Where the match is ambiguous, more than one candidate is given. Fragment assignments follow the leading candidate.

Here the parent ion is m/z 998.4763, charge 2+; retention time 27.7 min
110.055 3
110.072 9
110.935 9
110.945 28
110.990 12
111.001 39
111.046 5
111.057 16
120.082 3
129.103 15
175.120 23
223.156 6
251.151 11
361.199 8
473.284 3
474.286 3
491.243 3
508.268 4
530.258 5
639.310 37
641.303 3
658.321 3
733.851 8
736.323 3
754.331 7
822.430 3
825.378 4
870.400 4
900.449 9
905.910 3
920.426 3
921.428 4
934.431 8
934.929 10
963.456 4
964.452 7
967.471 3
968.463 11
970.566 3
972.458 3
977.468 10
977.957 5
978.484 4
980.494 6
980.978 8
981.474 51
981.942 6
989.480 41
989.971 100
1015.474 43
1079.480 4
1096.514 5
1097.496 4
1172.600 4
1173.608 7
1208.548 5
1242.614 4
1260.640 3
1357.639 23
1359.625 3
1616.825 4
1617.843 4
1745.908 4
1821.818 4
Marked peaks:
ion	m/z
imm F	120.082
y1	175.120
y2	361.199
y3-NH3	491.243
y3	508.268
b6	530.258
y4	639.310
b7	658.321
y11++	733.851
y5-H2O	736.323
y5	754.331
y14++	870.400
b9	900.449
y15++	905.910
y16++	934.431
y16++ isotope	934.929
y7-H2O	963.456
y7-NH3	964.452
y7	981.474
parent-H2O++	989.480
parent-NH3++	989.971
b10	1015.474
y8-NH3	1079.480
y8	1096.514
b12	1242.614
b13	1357.639
b16	1821.818
Candidates:
1. KGASGEQLEDARDMFWR	confident, 99%
Mods: none
Explained intensity: 61%
Backbone bonds with an ion: 12 of 16
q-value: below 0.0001
Neutral mass: 1994.938 Da
Order not shown by the fragments: S4-E6, L8-E9, A11-R12

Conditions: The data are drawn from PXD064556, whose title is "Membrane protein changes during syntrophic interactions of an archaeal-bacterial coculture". The study's record names Nitratidesulfovibrio vulgaris str. Hildenborough and Methanococcus maripaludis S2. Proteolytic enzyme: trypsin. Fragmentation was carried out by HCD, with Orbitrap Exploris 480 as the instrument.